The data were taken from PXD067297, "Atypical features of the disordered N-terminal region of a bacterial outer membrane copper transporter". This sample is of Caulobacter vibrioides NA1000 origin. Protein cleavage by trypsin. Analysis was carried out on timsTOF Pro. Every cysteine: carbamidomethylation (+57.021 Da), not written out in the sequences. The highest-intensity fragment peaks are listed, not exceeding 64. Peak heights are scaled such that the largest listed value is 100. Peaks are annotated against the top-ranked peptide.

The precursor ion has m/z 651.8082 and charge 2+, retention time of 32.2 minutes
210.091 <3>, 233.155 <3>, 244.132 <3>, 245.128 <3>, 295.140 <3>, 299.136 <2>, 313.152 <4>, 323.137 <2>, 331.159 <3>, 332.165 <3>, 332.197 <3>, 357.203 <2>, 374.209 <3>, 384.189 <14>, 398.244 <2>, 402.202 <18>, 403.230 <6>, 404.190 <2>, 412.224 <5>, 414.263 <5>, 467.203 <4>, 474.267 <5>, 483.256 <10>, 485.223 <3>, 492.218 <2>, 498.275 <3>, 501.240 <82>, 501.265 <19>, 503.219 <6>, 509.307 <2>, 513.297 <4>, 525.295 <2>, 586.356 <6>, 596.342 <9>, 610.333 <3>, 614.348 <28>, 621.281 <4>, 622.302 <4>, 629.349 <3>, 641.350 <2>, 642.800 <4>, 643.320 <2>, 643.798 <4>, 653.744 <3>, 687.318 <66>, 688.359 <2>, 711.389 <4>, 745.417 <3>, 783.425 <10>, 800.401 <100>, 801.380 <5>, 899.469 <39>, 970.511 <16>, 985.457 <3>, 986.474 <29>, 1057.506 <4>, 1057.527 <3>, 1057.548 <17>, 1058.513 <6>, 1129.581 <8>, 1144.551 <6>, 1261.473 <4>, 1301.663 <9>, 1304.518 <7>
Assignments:
y7+	800.401
y8+	986.474
y4+	403.230
b5+	503.219
y10+	1144.551
y9+	1057.506
parent-H2O++	642.800
b5-H2O+	485.223
y3+	332.197
b4-H2O+	299.136
Rank 1: GTSAWFSYANAK (0.99)
Modified residues: none | Molecular formula: C60H83N15O18 | Calculated mass: 1301.6041 Da | Error: -1.7 ppm | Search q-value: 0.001 | From protein: TonB-dependent receptor (CCNA_00210, A0A0H3C4Q2) | Protein positions: 203-214 | Neutral mass: 1301.602 Da | Cleavage: one end was not made by the enzyme | Residues the ladder does not order: G1-T2, F6-Y8, N10-K12